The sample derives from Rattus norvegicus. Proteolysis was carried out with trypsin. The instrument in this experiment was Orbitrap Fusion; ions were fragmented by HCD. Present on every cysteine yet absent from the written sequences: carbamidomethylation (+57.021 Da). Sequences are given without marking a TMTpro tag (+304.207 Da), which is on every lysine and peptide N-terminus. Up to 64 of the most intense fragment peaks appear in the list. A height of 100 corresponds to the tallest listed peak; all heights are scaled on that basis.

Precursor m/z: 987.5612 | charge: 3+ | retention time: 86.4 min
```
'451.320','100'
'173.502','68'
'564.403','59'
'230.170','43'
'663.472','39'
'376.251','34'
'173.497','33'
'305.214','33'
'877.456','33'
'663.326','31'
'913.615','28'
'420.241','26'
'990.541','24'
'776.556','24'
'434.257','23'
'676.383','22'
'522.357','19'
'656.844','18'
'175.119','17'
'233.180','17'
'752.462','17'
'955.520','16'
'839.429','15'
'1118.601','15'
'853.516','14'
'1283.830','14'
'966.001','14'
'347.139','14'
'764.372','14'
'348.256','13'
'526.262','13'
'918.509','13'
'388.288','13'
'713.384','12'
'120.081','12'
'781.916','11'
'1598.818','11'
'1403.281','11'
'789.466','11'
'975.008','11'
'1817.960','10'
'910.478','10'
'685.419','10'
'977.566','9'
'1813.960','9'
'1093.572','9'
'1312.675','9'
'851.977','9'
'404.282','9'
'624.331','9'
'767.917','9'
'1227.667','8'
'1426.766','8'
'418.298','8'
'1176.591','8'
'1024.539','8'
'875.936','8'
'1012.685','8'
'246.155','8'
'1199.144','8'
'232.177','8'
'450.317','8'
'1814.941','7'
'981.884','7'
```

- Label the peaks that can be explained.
  m/z 451.32: y1 +K
m/z 564.40: y2 +I
m/z 663.47: y3 +V
m/z 776.56: y4 +L
m/z 913.62: y5 +H
m/z 1012.69: y6 +V
m/z 1283.83: y9 +GLT
m/z 853.52: y13++
m/z 420.24: b1 +D
m/z 663.33: b3 +QD
m/z 764.37: b4 +T
m/z 877.46: b5 +L
m/z 990.54: b6 +I
m/z 1118.60: b7 +Q
m/z 1312.68: b9 +HG
m/z 656.84: b9++
m/z 713.38: b10++ +I
m/z 781.92: b11++ +H
m/z 839.43: b12++ +D
m/z 975.01: b15++ +GLT
m/z 1024.54: b16++ +V
m/z 1199.14: b19++ +HLV
m/z 977.57: y15-NH3++
m/z 966.00: b15-H2O++
m/z 981.88: prec-NH3+++
m/z 305.21: cleaved tag

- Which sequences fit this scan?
  DQDTLIQHGIHDGLTVHLVIK (prob. 0.99)

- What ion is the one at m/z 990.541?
  At m/z 990.541: b6, corresponding to the first 6 residues (DQDTLI), charge 1+.

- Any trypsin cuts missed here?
  None were missed.

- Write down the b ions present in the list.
  b1, b3, b4, b5, b6, b7, b9, b10, b11, b12, b15, b16 and b19.